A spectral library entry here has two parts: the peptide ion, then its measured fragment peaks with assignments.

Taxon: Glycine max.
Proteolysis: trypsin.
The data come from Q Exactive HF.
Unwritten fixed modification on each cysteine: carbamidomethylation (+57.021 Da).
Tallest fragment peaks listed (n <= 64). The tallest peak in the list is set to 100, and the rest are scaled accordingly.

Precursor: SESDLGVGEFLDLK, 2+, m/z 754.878
{104.0533, 18}
{110.0718, 27}
{120.0809, 99} [immonium F]
{126.0552, 18}
{127.0865, 47}
{129.1022, 86} [y1-H2O]
{130.0651, 14}
{130.0864, 23} [y1-NH3]
{136.0755, 93}
{141.1021, 9}
{147.1125, 46} [y1]
{154.0501, 11}
{157.0970, 10} [int GV]
{157.1333, 10}
{159.0918, 16}
{169.0972, 11}
{171.0769, 19}
{171.1131, 16} [int LG]
{175.1188, 21}
{183.1492, 11}
{185.1648, 10}
{187.0716, 10} [int GE]
{189.0869, 77} [a2]
{199.0715, 11} [b2-H2O]
{199.1072, 6}
{200.1400, 11}
{201.1231, 13}
{203.0664, 14} [int SD]
{211.1450, 10}
{215.1392, 17}
{217.0816, 100} [b2]
{228.1335, 12}
{243.1337, 10}
{247.0749, 23}
{249.1593, 52}
{260.1965, 37} [y2]
{277.1544, 33}
{294.1816, 16}
{304.0911, 21}
{316.1641, 11}
{334.1388, 19} [int GEF]
{375.2235, 30} [y3]
{388.2560, 8}
{401.1294, 29} [b4-H2O]
{419.1422, 30} [b4]
{431.2282, 15}
{448.2607, 22}
{488.3039, 15} [y4]
{501.3389, 10}
{562.2416, 12}
{571.2334, 9} [b6-H2O]
{635.3717, 20} [y5]
{690.3259, 11}
{708.3351, 16}
{776.4617, 8}
{779.3678, 11}
{780.3726, 12}
{821.4418, 61} [y7]
{920.5058, 11} [y8]
{977.5276, 55} [y9]
{1059.6218, 41}
{1061.6125, 11}
{1090.6088, 6} [y10]
{1292.6282, 12}
Est. probability: 99%

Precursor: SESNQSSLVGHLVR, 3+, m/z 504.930
{110.0716, 25} [immonium H]
{120.0810, 38}
{126.0550, 42}
{129.1024, 22}
{130.0863, 10}
{131.0811, 9}
{136.0758, 27}
{141.1021, 49}
{144.0655, 11}
{147.1127, 18}
{154.0496, 31}
{157.0605, 11}
{159.0765, 7}
{159.0918, 18}
{169.1334, 34}
{171.0763, 36}
{173.1288, 7}
{175.1190, 37} [y1]
{183.1492, 19}
{185.0558, 7}
{185.1641, 8}
{186.1238, 8}
{187.0865, 7}
{189.0868, 100} [a2]
{195.0884, 10}
{197.1283, 28}
{199.0710, 11} [b2-H2O]
{201.1235, 11}
{202.0822, 18}
{211.1436, 15}
{217.0818, 55} [b2]
{219.1091, 8}
{227.1031, 19}
{243.1104, 9}
{270.1444, 7}
{272.1757, 15}
{274.1871, 13} [y2]
{278.1132, 9}
{313.1136, 11}
{326.1702, 8}
{330.1407, 10} [int SNQ]
{360.2242, 6}
{373.2090, 14}
{387.2712, 18} [y3]
{449.2620, 7}
{459.2675, 9}
{464.1770, 8}
{524.3306, 13} [y4]
{581.3521, 71} [y5]
{583.3478, 13}
{588.3110, 15}
{594.3245, 8}
{680.4197, 39} [y6]
{682.4133, 7}
{701.3934, 36}
{703.3738, 8}
{709.3496, 23}
{793.5049, 15} [y7]
{800.4611, 21}
{880.5329, 21} [y8]
{895.4277, 10}
{897.4988, 8}
{967.5698, 25} [y9]
{1078.5814, 6}
Est. probability: 99%

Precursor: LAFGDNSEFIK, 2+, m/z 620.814
{86.0969, 100} [immonium L/I]
{101.0715, 7}
{102.0551, 6} [immonium E]
{110.0714, 19}
{115.0869, 3}
{120.0808, 75} [immonium F]
{128.1069, 6}
{129.1021, 27} [y1-H2O]
{130.0649, 3}
{130.0862, 11} [y1-NH3]
{136.0755, 46}
{143.1170, 5}
{147.1124, 17} [y1]
{157.0970, 3}
{157.1333, 22} [a2]
{159.0916, 5}
{173.1283, 21}
{175.1187, 9}
{177.1020, 3} [int FG-CO]
{183.1490, 14}
{185.0919, 3}
{185.1284, 17} [b2]
{191.1172, 6} [int AF-CO]
{197.1286, 4}
{201.1227, 11}
{205.0971, 4} [int FG]
{207.1121, 9}
{211.1432, 6}
{215.1395, 7}
{217.0808, 6} [int SE]
{219.1128, 3} [int AF]
{228.1339, 3}
{230.0773, 3} [int DN]
{233.1651, 3} [int FI-CO]
{234.1456, 5}
{237.1232, 18}
{243.1340, 3}
{245.0754, 5}
{260.1968, 3} [y2]
{261.1572, 4} [int FI]
{265.1181, 4}
{310.1750, 5}
{332.1967, 3} [b3]
{344.1439, 5}
{348.1547, 5}
{359.1895, 3}
{366.7219, 6}
{407.2662, 5} [y3]
{436.2244, 6}
{522.3035, 11}
{549.3021, 3}
{606.2737, 3}
{696.3778, 5}
{703.3513, 3}
{732.4394, 15}
{737.3818, 6} [y6]
{783.3205, 4}
{852.4020, 3} [y7]
{882.3900, 4}
{909.4283, 14} [y8]
{1006.4531, 3}
{1029.4517, 3}
{1039.4871, 3}
{1056.5005, 8} [y9]
Est. probability: 99%

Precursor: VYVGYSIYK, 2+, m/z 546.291
{84.0448, 2}
{84.0814, 10} [immonium K-NH3]
{86.0969, 66} [immonium L/I]
{87.0557, 2}
{88.0397, 2}
{101.0713, 2}
{102.0554, 4}
{104.0531, 9}
{110.0715, 13}
{120.0809, 21}
{127.0866, 4}
{129.1022, 13} [y1-H2O]
{130.0862, 5} [y1-NH3]
{136.0755, 100} [immonium Y]
{143.1173, 2}
{144.0840, 2}
{147.1131, 11} [y1]
{155.0815, 2}
{158.0923, 2}
{159.1128, 2}
{171.1125, 2}
{171.1491, 3}
{173.1287, 3} [int SI-CO]
{175.1189, 12}
{185.1647, 2}
{191.1178, 8}
{197.1286, 2}
{199.1803, 19}
{201.1238, 4} [int SI]
{219.1125, 5}
{221.0923, 1} [int GY]
{227.1750, 8}
{229.0995, 2}
{235.1438, 67} [a2]
{249.1601, 2}
{263.1389, 23} [b2]
{274.1878, 2}
{290.1136, 5} [int GYS-H2O]
{308.1229, 6} [int GYS]
{310.1759, 21} [y2]
{311.1751, 3}
{320.1607, 4} [int YVG]
{339.2031, 4}
{388.2273, 3}
{389.1831, 6}
{403.1969, 4}
{407.1926, 2} [int VGYS]
{423.2570, 2} [y3]
{492.2821, 3} [y4-H2O]
{502.2655, 4}
{510.2901, 4} [y4]
{520.2755, 1}
{639.3055, 2}
{695.3447, 4}
{707.3439, 10}
{730.3779, 13} [y6]
{744.4293, 4}
{747.4141, 6}
{766.3739, 4}
{829.4415, 11} [y7]
{865.4449, 4}
{873.4680, 4}
{958.5009, 1}
{993.4876, 2}
Est. probability: 99%

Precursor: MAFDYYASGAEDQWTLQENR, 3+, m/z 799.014
{165.1023, 37}
{167.0816, 9}
{169.1335, 24}
{175.0900, 16} [a2]
{175.1190, 13} [y1]
{197.1284, 10}
{203.0847, 20} [b2]
{226.1185, 23}
{227.0661, 7}
{244.0923, 11}
{254.1491, 10}
{263.1026, 7}
{266.1501, 13}
{272.1346, 8} [y2-NH3]
{280.1111, 12}
{289.1616, 26} [y2]
{291.0791, 10}
{299.1390, 7}
{305.1819, 20}
{308.1061, 50}
{311.2070, 12}
{327.1367, 9}
{334.1401, 9} [int AFD]
{339.2025, 16}
{355.1235, 8} [int EDQ-H2O]
{373.1364, 8} [int EDQ]
{408.2248, 9}
{418.2043, 31} [y3]
{420.2097, 9}
{426.1689, 12} [int FDY]
{442.1589, 10} [int DYY]
{460.1675, 8}
{465.1769, 13} [b4]
{491.2492, 16}
{499.2316, 11}
{513.2007, 9} [int DYYA]
{529.2346, 11} [y4-NH3]
{546.2626, 57} [y4]
{570.2739, 17}
{573.2485, 20}
{591.2593, 16}
{606.2732, 15}
{628.2420, 11} [b5]
{659.3479, 56} [y5]
{735.3135, 14}
{743.3707, 10} [y6-NH3]
{745.3325, 10}
{760.3940, 100} [y6]
{816.3697, 20}
{882.3829, 16}
{929.4541, 12} [y7-NH3]
{932.3969, 8}
{946.4752, 54} [y7]
{983.4340, 10}
{1022.4400, 9}
{1040.4540, 55}
{1057.5059, 15} [y8-NH3]
{1074.5320, 13} [y8]
{1139.5240, 15}
{1189.5605, 14} [y9]
{1218.5634, 11}
{1236.5743, 65}
{1307.6134, 15}
{1467.6503, 9}
Est. probability: 99%

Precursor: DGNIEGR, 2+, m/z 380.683
{60.0452, 9}
{70.0294, 8}
{70.0658, 19}
{72.0815, 66}
{74.0608, 11}
{83.0609, 4}
{84.0448, 18} [immonium E-H2O]
{84.0813, 32}
{85.0402, 5}
{86.0968, 100} [immonium L/I]
{87.0557, 36} [immonium N]
{88.0397, 38} [a1]
{101.0713, 22}
{102.0553, 9} [immonium E]
{104.0533, 6}
{110.0715, 17}
{112.0872, 4} [immonium R-NH3]
{113.0713, 5}
{115.0867, 14}
{116.0706, 4}
{117.1024, 6}
{127.0501, 9}
{129.0658, 6}
{129.1021, 40}
{130.0863, 18}
{131.0815, 9}
{136.0755, 10}
{141.0658, 6}
{143.0817, 7}
{145.0605, 12} [a2]
{147.1125, 23}
{157.0973, 10}
{157.1339, 5}
{158.0921, 12} [y1-NH3]
{159.0762, 8}
{171.1489, 7}
{173.0556, 17} [b2]
{173.1279, 7}
{174.0874, 4}
{175.1187, 35} [y1]
{181.0610, 5}
{183.1125, 7}
{197.1277, 10}
{200.1386, 7}
{201.1236, 11}
{204.1344, 5}
{215.1138, 4} [y2-NH3]
{215.1385, 5}
{216.0978, 6}
{218.1497, 10}
{232.1400, 46} [y2]
{240.1336, 6}
{258.1440, 6}
{287.0982, 9} [b3]
{343.1693, 8} [y3-H2O]
{347.1668, 5}
{361.1824, 37} [y3]
{363.2386, 4}
{371.3342, 5}
{474.2666, 24} [y4]
{489.2765, 9}
{505.2589, 4}
{533.2881, 5}
{644.3206, 5}
Est. probability: 95%